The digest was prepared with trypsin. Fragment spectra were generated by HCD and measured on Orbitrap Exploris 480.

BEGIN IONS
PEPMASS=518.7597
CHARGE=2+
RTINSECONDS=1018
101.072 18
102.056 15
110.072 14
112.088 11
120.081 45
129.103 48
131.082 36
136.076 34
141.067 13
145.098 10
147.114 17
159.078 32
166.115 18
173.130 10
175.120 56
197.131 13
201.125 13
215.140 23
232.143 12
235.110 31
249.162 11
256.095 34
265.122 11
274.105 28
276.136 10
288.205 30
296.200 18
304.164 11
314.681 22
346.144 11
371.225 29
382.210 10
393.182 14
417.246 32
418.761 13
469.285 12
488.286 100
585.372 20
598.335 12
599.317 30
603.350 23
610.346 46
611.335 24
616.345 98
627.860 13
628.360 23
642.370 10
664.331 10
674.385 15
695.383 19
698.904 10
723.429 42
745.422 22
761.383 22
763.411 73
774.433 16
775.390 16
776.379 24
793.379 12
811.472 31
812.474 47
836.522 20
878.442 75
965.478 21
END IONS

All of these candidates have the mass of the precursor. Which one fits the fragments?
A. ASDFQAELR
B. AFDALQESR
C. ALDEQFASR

Candidate A.

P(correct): 99%
Peak identities: y4+ 488.286, y5+ 616.345, y7+ 878.442, y6+ 763.411, y1+ 175.120, imm F 120.081, a2+ 131.082, b3-H2O+ 256.095, y3+ 417.246, b2+ 159.078, y2+ 288.205, y5-NH3+ 599.317, b3+ 274.105, y8+ 965.478, imm Q 101.072, imm E 102.056, b2-H2O+ 141.067, y5-H2O+ 598.335, imm R-NH3 112.088, y6++ 382.210, FQ internal 276.136